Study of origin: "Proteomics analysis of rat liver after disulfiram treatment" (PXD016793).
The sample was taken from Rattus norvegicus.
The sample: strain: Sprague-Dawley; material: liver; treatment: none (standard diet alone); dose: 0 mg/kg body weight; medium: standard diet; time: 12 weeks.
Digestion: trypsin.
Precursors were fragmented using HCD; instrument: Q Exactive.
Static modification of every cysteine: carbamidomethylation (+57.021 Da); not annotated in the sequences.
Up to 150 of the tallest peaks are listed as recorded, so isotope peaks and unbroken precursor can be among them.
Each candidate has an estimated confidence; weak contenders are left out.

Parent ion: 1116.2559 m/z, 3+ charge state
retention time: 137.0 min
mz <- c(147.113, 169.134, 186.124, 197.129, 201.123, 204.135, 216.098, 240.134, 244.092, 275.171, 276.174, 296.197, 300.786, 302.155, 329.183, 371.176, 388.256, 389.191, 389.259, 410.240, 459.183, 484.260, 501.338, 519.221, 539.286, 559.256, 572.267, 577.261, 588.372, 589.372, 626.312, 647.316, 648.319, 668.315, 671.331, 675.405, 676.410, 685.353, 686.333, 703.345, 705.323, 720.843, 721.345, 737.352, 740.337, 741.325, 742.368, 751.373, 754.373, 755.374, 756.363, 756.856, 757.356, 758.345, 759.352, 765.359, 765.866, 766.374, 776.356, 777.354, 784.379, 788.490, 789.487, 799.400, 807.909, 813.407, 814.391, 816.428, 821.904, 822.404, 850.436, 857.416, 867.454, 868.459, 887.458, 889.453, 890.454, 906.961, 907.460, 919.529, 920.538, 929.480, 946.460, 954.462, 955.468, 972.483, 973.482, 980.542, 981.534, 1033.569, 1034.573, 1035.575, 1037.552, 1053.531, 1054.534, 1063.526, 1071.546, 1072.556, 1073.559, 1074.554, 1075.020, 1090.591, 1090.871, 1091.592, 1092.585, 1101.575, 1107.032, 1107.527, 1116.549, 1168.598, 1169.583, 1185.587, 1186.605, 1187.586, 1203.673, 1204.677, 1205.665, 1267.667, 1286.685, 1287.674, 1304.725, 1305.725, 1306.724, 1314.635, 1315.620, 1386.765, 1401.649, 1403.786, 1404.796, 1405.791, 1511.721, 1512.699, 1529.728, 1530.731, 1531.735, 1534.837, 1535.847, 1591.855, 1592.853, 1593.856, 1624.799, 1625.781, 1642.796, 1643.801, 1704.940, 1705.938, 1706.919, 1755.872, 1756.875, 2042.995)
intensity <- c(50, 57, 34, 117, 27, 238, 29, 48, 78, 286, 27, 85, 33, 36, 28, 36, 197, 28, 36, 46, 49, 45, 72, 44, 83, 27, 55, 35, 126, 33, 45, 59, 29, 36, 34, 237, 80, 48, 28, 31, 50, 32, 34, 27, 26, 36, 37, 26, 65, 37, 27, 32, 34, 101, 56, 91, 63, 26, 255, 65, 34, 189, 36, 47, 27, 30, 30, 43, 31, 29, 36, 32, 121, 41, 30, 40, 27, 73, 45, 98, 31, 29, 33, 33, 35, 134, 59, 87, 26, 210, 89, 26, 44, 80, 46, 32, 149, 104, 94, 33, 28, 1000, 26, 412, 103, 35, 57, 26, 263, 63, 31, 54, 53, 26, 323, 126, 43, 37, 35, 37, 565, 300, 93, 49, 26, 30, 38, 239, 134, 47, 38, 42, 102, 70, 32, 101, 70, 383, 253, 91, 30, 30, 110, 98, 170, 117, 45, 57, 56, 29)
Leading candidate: EKGFDQAPVVNESGAILGMVTLGNMLSSLLAGK [secure, 99%]
Modified residues: none
Formula: C146H244N38O47S2
Monoisotopic mass: 3345.7312 Da
Share of listed intensity explained: 80%
Taxon: Rattus norvegicus
Order not fixed by the main ion series: E1-D5, P8-V9, G14-A15
Matched peaks:
147.113  y1 +K
204.135  y2 +G
275.171  y3 +A
388.256  y4 +L
501.338  y5 +L
588.372  y6 +S
675.405  y7 +S
788.490  y8 +L
919.529  y9 +M
1033.569  y10 +N
1090.591  y11 +G
1203.673  y12 +L
1304.725  y13 +T
1403.786  y14 +V
1534.837  y15 +M
1591.855  y16 +G
1704.940  y17 +L
577.261  b5
705.323  b6 +Q
776.356  b7 +A
972.483  b9 +PV
1071.546  b10 +V
1185.587  b11 +N
1314.635  b12 +E
1401.649  b13 +S
1529.728  b15 +GA
765.359  b15²⁺
1642.796  b16 +I
821.904  b16²⁺
1755.872  b17 +L
906.961  b18²⁺ +G
2042.995  b20 +MV
186.124  y2-H2O
1386.765  y14-NH3
240.134  b2-H2O
559.256  b5-H2O
758.345  b7-H2O
954.462  b9-H2O
1053.531  b10-H2O
720.843  b14-H2O²⁺
1511.721  b15-H2O
1512.699  b15-NH3
756.363  b15-H2O²⁺
756.856  b15-NH3²⁺
1624.799  b16-H2O
1625.781  b16-NH3
1063.526  b21-H2O²⁺
169.134  internal-PV-CO
197.129  internal-PV
201.123  internal-VT
216.098  internal-SGA
244.092  internal-DQ
296.197  internal-PVV
302.155  internal-LGM
329.183  internal-SGAI
410.240  internal-PVVN
539.286  internal-PVVNE
626.312  internal-PVVNES
276.174  y3 iso1
389.259  y4 iso1
589.372  y6 iso1
676.410  y7 iso1
721.345  b14-H2O²⁺ iso1
757.356  b15-NH3²⁺ iso1
759.352  b7-H2O iso1
765.866  b15²⁺ iso1
766.374  b15²⁺ iso2
777.354  b7 iso1
789.487  y8 iso1
822.404  b16²⁺ iso1
907.460  b18²⁺ iso1
920.538  y9 iso1
955.468  b9-H2O iso1
973.482  b9 iso1
1034.573  y10 iso1
1035.575  y10 iso2
1054.534  b10-H2O iso1
1072.556  b10 iso1
1073.559  b10 iso2
1074.554  b10 iso3
1091.592  y11 iso1
1204.677  y12 iso1
1305.725  y13 iso1
1306.724  y13 iso2
1404.796  y14 iso1
1405.791  y14 iso2
1530.731  b15 iso1
1531.735  b15 iso2
1535.847  y15 iso1
1592.853  y16 iso1
1593.856  y16 iso2
1643.801  b16 iso1
1705.938  y17 iso1
1756.875  b17 iso1